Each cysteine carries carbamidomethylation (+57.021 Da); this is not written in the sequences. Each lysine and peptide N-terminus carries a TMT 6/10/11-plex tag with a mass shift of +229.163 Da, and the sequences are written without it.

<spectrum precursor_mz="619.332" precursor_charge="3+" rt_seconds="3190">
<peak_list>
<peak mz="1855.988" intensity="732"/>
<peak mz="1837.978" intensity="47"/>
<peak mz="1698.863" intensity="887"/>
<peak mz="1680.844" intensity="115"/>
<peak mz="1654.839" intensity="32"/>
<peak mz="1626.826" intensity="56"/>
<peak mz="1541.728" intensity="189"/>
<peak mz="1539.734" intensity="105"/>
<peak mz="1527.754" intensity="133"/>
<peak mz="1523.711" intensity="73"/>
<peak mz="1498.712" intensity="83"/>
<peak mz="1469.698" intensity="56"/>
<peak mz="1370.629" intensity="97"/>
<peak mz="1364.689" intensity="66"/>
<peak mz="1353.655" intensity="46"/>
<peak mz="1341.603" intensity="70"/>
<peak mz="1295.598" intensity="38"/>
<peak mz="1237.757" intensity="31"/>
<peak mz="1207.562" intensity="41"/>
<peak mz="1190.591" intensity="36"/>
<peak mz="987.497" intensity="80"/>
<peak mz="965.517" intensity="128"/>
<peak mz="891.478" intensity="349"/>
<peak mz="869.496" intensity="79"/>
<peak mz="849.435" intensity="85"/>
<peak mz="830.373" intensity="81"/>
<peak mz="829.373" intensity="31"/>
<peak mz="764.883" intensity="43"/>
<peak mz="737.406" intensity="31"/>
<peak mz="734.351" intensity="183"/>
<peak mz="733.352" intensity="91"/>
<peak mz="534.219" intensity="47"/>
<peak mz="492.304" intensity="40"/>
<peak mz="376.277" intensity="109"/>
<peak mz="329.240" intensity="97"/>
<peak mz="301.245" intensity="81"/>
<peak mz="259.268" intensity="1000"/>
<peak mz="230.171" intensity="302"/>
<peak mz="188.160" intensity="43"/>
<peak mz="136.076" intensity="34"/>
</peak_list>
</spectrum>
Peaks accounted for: y_1 +K at 376.277, y_6 at 869.496, y_11 at 1364.689, y_12 +Y at 1527.754, b_1 +V at 329.240, b_2 +Y at 492.304, b_5 +SGT at 737.406, b_7 +LD(na) at 987.497, a_1 at 301.245, parent at 1855.988, imm. Y at 136.076, tag ion at 230.171
Top candidate: VYSGTLDSGSYVK + a sodium ion in place of a proton (+21.982 Da) (site open), 0.40
Precursor neutral mass: 1854.974 Da

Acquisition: The sample was taken from Bacillus subtilis PY79. Sample details: strain: PY79; material: mature spores; extract: high pH reversed-phase peptide fraction; fraction: 4. The sample was digested using trypsin. Acquisition instrument: Orbitrap Fusion.